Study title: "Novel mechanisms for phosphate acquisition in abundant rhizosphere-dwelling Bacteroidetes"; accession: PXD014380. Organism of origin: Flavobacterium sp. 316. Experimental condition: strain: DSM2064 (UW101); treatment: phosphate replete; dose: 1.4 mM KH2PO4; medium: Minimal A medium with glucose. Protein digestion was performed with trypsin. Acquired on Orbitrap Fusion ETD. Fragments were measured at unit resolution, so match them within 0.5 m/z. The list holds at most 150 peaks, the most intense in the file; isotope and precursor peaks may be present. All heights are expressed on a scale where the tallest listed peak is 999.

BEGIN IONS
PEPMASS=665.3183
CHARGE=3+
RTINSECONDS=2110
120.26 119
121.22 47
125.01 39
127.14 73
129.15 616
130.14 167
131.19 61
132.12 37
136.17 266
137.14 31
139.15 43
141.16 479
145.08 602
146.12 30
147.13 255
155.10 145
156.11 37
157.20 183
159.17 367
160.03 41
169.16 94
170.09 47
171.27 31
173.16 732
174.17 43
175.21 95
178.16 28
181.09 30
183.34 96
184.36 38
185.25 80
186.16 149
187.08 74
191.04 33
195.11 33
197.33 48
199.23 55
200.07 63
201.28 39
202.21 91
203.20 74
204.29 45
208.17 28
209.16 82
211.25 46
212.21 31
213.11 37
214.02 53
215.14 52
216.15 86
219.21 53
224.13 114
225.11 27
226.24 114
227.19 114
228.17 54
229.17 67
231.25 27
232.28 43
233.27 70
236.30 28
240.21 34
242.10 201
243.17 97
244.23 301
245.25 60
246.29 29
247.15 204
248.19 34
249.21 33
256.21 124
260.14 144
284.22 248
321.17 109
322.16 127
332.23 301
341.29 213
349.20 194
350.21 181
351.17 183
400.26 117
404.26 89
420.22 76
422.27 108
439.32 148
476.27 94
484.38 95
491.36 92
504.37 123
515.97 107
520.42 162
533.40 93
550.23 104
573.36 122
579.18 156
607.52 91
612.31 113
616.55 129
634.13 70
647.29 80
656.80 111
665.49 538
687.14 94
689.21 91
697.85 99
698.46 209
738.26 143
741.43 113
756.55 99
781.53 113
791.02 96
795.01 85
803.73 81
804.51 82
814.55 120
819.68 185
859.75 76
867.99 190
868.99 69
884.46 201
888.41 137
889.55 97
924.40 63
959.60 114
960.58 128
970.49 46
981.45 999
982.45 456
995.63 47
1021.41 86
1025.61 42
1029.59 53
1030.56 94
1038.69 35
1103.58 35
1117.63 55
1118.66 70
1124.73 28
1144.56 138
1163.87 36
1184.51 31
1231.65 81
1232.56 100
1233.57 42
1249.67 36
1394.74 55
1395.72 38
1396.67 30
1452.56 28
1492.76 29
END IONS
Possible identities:
1. TASPGWYNSAAFEKEAHK - firm
Precursor error: +0.0 ppm | Measured neutral mass: 1992.933 Da
Assigned peaks:
120.26,immonium F
129.15,y1-H2O+
136.17,immonium Y
145.08,a2+
147.13,y1+
155.10,b2-H2O+
159.17,immonium W
173.16,b2+
242.10,b3-H2O+
260.14,b3+
284.22,y2+
484.38,y4+
515.97,y9++
579.18,y15+++
612.31,y5+
616.55,y11++
697.85,y12++
741.43,y6+
791.02,y13++
819.68,y14++
867.99,y15++
888.41,y7+
889.55,y7+ isotope
959.60,y8+
1030.56,y9+
1117.63,y10+
1231.65,y11+
1394.74,y12+
1395.72,y12+ isotope
1492.76,b14-H2O+